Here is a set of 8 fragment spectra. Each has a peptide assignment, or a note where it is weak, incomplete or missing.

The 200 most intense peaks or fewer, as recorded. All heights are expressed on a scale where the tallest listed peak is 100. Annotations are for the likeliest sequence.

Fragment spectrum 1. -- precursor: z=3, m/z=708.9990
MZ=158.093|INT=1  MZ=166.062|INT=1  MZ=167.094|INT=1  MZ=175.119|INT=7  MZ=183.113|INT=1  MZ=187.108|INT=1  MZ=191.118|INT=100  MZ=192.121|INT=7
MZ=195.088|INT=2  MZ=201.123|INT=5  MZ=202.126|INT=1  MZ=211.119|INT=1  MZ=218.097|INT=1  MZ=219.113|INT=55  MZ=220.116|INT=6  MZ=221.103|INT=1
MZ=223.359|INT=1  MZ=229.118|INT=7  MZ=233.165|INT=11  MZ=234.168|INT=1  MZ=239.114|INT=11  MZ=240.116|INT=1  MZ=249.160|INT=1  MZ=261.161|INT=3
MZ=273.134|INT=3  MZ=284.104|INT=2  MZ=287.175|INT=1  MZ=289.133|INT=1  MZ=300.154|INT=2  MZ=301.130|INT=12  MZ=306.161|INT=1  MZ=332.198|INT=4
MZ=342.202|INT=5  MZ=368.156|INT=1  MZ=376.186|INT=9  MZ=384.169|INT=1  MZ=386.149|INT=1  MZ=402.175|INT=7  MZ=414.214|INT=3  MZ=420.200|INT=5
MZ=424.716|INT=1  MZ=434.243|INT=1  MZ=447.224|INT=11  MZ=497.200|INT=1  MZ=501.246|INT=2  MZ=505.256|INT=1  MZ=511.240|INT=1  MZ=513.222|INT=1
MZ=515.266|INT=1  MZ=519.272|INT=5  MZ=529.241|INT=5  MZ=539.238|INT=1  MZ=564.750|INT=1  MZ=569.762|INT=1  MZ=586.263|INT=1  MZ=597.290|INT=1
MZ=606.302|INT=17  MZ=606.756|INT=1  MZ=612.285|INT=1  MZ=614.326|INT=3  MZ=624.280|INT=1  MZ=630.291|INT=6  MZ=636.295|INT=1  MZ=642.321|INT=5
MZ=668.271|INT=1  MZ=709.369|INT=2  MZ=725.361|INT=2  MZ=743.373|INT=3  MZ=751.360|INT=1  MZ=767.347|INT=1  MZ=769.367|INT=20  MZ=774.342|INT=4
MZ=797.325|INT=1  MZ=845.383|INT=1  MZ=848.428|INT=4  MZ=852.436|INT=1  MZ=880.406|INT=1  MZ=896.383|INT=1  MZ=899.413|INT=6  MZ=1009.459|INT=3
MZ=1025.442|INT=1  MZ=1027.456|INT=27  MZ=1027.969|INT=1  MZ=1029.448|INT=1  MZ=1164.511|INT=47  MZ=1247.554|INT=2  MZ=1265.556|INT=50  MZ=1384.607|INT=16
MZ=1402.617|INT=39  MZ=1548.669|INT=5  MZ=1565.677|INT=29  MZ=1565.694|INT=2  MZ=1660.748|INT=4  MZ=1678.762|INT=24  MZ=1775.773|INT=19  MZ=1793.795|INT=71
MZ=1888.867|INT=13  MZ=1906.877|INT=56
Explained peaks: 158.093: y1-NH3, 175.119: y1, 187.108: internal-SV, 191.118: a2, 192.121: a2 M+1, 201.123: internal-LD-CO, 202.126: internal-LD-CO M+1, 211.119: internal-HT-CO, 219.113: b2, 220.116: b2 M+1, 221.103: internal-HT-H2O, 229.118: internal-LD, 233.165: internal-FL-CO, 234.168: internal-FL-CO M+1, 239.114: internal-HT, 240.116: internal-HT M+1, 261.161: internal-FL, 273.134: internal-YH-CO, 289.133: y2-NH3, 301.130: internal-YH, 306.161: y2, 332.198: b3, 342.202: internal-LDI, 368.156: internal-THE, 376.186: y6-H2O^2, 384.169: internal-YHT-H2O, 402.175: internal-YHT, 414.214: internal-IYH, 420.200: y3, 447.224: b4, 497.200: internal-THEE, 519.272: y4, 529.241: internal-DIYH, 539.238: internal-YHTH, 606.302: y5, 624.280: y10-H2O^2, 636.295: y15^3, 751.360: y6-H2O, 769.367: y6, 774.342: y12-H2O^2, 880.406: y7-H2O, 1027.456: y8, 1164.511: y9, 1247.554: y10-H2O, 1265.556: y10, 1384.607: y11-H2O, 1402.617: y11, 1548.669: y12-NH3, 1565.677: y12, 1660.748: y13-H2O, 1678.762: y13, 1775.773: y14-H2O, 1793.795: y14, 1888.867: y15-H2O, 1906.877: y15
Rank 1: AFLDIYHTHEEYSVNMR
Probability: 0.99
Other candidates: none in contention
Share of listed intensity explained: 92% | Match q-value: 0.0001 | Source protein: Glutamate dehydrogenase (gdhA, A0A060HPJ2) | Observed mass: 2123.975 Da | Order not shown by the fragments: A1-F2

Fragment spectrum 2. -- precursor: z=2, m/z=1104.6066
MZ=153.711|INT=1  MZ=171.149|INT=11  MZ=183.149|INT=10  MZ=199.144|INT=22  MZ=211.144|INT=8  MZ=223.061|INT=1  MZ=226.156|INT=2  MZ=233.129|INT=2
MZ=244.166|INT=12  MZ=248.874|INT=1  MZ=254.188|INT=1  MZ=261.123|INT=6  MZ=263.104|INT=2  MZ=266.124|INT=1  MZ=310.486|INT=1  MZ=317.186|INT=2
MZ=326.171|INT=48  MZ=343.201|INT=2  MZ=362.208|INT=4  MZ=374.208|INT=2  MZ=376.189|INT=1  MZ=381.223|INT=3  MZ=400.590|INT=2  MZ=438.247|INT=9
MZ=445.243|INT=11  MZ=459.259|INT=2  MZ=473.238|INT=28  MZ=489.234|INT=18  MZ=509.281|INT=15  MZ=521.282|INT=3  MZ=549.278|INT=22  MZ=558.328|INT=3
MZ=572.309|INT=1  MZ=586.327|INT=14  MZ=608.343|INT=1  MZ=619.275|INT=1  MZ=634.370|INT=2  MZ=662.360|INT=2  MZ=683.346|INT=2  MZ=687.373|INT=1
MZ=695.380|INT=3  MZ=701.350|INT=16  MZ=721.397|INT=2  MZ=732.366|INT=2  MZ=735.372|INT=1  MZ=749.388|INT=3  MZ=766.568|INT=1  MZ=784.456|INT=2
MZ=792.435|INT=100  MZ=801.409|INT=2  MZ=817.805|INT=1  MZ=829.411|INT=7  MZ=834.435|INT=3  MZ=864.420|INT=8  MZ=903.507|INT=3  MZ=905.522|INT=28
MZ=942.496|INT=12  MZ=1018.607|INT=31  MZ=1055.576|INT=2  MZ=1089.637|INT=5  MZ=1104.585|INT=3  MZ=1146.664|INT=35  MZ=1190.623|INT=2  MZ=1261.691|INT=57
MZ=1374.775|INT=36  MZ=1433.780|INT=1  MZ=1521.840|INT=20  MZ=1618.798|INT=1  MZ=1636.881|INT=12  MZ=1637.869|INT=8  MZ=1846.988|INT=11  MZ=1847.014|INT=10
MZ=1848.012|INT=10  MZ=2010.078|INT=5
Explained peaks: 171.149: a2, 183.149: internal-PL-CO, 199.144: b2, 211.144: internal-PL, 226.156: y2-H2O, 233.129: internal-YP-CO, 244.166: y2, 261.123: internal-YP, 263.104: internal-DF, 266.124: internal-AGH, 326.171: internal-PLD, 362.208: b3, 374.208: internal-YPL, 376.189: internal-LDF, 381.223: y3, 438.247: y4, 459.259: b4, 473.238: internal-PLDF, 489.234: internal-YPLD, 509.281: y5, 549.278: internal-PSVAGH, 586.327: internal-PLDFI, 608.343: y6, 687.373: b6, 695.380: y7, 701.350: internal-PLDFID, 792.435: y8, 834.435: b7, 905.522: y9, 1018.607: y10, 1089.637: y11, 1146.664: y12, 1190.623: b11, 1261.691: y13, 1374.775: y14, 1521.840: y15, 1636.881: y16, 1847.014: y18, 1848.012: y18 M+1, 2010.078: y19
Rank 1: VVYPLDFIDGAIIPSVAGHPK
Probability: 0.99
Other candidates: none in contention
Share of listed intensity explained: 85% | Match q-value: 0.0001 | Source protein: Phosphoenolpyruvate carboxykinase (ATP) (pckA, A0A060HP76) | Observed mass: 2207.199 Da | Order not shown by the fragments: P20-K21

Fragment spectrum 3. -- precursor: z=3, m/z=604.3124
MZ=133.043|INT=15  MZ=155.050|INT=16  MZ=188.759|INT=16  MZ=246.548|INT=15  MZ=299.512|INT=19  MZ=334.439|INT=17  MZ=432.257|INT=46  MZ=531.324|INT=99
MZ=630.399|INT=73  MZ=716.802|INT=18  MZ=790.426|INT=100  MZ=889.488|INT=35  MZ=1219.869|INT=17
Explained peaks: 133.043: C(cam) immonium, 432.257: y4, 531.324: y5, 630.399: y6, 790.426: y7, 889.488: y8
Rank 1: SSHKPGNDVVC[+57.0215]VVSAVR
Probability: 0.90
Other candidates: none in contention
Share of listed intensity explained: 76% | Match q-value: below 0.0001 | Source protein: Aspartokinase (thrA, A0A060HPC4) | Observed mass: 1809.915 Da | Order not shown by the fragments: S1-V9, S14-R17

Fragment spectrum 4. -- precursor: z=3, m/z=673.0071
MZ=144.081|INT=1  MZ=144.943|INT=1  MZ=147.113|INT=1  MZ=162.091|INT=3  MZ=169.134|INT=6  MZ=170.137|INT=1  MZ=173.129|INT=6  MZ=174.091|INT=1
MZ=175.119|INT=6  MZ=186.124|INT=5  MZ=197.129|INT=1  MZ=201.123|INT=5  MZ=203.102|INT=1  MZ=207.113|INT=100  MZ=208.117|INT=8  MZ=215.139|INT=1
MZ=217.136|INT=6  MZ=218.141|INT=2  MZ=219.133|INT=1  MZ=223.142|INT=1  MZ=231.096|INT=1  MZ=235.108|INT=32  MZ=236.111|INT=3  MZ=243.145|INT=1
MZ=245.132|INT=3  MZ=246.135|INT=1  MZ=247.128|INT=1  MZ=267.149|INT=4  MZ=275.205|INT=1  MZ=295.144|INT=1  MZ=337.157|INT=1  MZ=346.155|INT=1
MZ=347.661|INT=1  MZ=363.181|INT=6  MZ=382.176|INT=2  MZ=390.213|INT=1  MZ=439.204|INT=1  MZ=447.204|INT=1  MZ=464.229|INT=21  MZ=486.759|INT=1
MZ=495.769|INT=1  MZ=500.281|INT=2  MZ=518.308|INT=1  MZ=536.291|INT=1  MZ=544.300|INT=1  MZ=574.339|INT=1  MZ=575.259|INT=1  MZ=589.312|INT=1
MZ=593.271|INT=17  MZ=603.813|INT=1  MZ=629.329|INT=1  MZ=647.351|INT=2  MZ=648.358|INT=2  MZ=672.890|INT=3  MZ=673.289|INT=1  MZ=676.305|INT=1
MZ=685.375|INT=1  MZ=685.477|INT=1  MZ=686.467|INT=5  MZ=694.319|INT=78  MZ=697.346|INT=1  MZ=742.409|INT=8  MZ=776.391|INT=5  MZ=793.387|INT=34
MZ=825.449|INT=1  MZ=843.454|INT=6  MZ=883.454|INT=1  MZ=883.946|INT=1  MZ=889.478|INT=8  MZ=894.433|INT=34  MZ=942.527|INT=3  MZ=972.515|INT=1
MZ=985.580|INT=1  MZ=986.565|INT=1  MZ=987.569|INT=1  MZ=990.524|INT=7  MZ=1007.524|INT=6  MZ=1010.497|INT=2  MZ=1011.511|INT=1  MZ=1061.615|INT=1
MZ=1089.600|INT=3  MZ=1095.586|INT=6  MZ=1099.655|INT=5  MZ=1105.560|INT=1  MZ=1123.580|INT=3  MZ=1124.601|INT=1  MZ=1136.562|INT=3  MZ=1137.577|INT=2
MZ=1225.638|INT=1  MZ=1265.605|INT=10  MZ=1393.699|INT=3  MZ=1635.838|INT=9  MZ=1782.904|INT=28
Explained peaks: 173.129: internal-TV-CO, 175.119: y1, 186.124: internal-GK, 197.129: internal-LT-H2O, 201.123: internal-TV, 203.102: internal-TE-CO, 207.113: a2, 208.117: a2 M+1, 215.139: internal-LT, 231.096: internal-TE, 235.108: b2, 236.111: b2 M+1, 243.145: internal-GGK, 267.149: internal-FF-CO, 295.144: internal-FF, 346.155: y3-NH3, 347.661: y6^2, 363.181: y3, 382.176: b3, 390.213: internal-FGGK, 447.204: y4-NH3, 464.229: y4, 575.259: y5-H2O, 593.271: y5, 603.813: b11-H2O^2, 676.305: y6-H2O, 694.319: y6, 697.346: y12^2, 793.387: y7, 894.433: y8, 1007.524: y9, 1010.497: b9, 1095.586: a10, 1105.560: b10-H2O, 1123.580: b10, 1136.562: y10, 1265.605: y11, 1393.699: y12, 1635.838: y15, 1782.904: y16
Rank 1: SFFGGKKEELTVTETGMR
Probability: 0.99
Other candidates: none in contention
Share of listed intensity explained: 80% | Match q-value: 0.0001 | Source protein: Uncharacterized protein (NVIE_020970, A0A060HLJ3) | Observed mass: 2015.999 Da | Order not shown by the fragments: S1-F2, G4-K6, G16-M17

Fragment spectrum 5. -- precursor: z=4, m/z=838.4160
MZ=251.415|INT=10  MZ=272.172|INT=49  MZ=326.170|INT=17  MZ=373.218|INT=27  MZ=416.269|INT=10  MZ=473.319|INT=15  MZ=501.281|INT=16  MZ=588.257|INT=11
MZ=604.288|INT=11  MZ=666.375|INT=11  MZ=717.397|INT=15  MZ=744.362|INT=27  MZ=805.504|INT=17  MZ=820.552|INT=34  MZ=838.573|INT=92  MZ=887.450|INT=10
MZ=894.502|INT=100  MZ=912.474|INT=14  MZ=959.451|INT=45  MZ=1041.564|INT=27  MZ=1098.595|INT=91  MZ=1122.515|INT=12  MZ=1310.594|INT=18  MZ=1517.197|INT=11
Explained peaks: 272.172: y2, 326.170: internal-PID, 373.218: y3, 501.281: y4, 744.362: y6, 894.502: b8, 959.451: y8, 1041.564: b9, 1098.595: b10, 1122.515: y9, 1310.594: y11
Rank 1: LLRPADLDFGPIDMMIIESTYSQNEQTPR
Probability: 0.90
Other candidates: none in contention
Share of listed intensity explained: 62% | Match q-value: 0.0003 | Source protein: Putative beta-lactamase domain protein (NVIE_022450, A0A060HSR7) | Observed mass: 3349.635 Da | Order not shown by the fragments: L1-D8, P11-E18, S19-T20, S22-Q23, N24-E25, P28-R29

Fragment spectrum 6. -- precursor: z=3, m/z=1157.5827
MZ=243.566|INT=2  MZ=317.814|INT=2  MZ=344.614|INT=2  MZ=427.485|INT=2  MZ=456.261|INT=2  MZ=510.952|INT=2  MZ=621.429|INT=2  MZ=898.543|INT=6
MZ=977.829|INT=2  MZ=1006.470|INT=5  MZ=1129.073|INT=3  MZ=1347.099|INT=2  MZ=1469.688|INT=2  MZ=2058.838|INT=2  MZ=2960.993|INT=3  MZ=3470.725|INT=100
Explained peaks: 456.261: y8^2, 1006.470: b8, 3470.725: parent
Rank 1: TLEMYRPDFSGFLWTTILC[+57.0215]LDNRNPAIAR
Probability: 0.60
Other candidates: something unlisted - 0.40
Observed mass: 3469.726 Da

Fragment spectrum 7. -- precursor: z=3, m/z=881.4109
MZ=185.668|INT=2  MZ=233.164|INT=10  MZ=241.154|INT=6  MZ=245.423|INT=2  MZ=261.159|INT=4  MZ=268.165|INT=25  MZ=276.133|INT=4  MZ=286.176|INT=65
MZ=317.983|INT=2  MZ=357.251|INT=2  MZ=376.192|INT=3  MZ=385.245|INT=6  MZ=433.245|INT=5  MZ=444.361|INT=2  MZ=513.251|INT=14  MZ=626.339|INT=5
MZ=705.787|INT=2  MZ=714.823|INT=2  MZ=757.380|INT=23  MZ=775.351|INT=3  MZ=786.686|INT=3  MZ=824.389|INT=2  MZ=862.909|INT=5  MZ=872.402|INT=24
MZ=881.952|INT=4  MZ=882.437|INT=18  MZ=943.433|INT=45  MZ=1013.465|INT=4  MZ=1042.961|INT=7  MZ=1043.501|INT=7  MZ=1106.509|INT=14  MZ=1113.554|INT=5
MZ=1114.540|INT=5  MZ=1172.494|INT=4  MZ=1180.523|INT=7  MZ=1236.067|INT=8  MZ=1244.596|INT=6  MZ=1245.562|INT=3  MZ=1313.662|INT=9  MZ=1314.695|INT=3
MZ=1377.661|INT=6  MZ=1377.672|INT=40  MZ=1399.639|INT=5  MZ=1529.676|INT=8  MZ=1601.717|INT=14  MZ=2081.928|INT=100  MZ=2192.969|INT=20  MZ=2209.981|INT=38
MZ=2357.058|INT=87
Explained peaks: 233.164: internal-IF-CO, 261.159: internal-IF, 268.165: b3-H2O, 276.133: internal-FQ, 286.176: b3, 376.192: y3, 433.245: b4, 513.251: y4, 626.339: y5, 757.380: y6, 775.351: y14-H2O^2, 872.402: y7, 943.433: y8, 1113.554: y10, 1244.596: y11, 1529.676: b14, 2081.928: y19, 2192.969: y20-NH3, 2209.981: y20, 2357.058: y21
Rank 1: TAIFQGGEDRHGEMAVADMIHNSR
Probability: 0.90
Other candidates: none in contention
Share of listed intensity explained: 72% | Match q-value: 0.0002 | Source protein: Putative glyceraldehyde-3-phosphate dehydrogenase, phosphorylating (gap, A0A060HNE8) | Observed mass: 2641.211 Da | Order not shown by the fragments: T1-I3, G6-E13, A15-V16, N22-R24

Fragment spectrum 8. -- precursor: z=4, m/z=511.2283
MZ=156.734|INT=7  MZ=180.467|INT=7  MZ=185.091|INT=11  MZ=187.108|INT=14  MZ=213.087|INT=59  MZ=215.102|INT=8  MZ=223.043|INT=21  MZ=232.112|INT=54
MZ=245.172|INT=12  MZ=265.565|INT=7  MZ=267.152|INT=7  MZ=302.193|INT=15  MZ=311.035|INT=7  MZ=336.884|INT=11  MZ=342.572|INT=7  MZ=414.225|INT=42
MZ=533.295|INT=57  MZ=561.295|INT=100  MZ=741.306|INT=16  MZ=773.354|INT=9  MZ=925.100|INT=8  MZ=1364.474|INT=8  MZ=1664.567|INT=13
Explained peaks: 414.225: b3, 533.295: a4, 561.295: b4, 741.306: y12^2
Rank 1: RAWFPDVDEMMRDMDK
Probability: 0.60
Other candidates: something unlisted - 0.40
Observed mass: 2040.884 Da

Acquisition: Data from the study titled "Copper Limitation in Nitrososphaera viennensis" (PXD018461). Taxon: Nitrososphaera viennensis EN76. The study examines how the soil ammonia-oxidizing archaeon Nitrososphaera viennensis responds to copper limitation induced by the chelator TETA. Transcriptomics compared copper-limited and copper-replete cultures. Proteomics covered only two copper-limited cultures harvested on day 13, with no control proteomes. For digestion, trypsin was used. For these measurements the instrument was Q Exactive Plus. Multiply charged fragments may be listed at their singly charged m/z, since the data were charge-deconvoluted.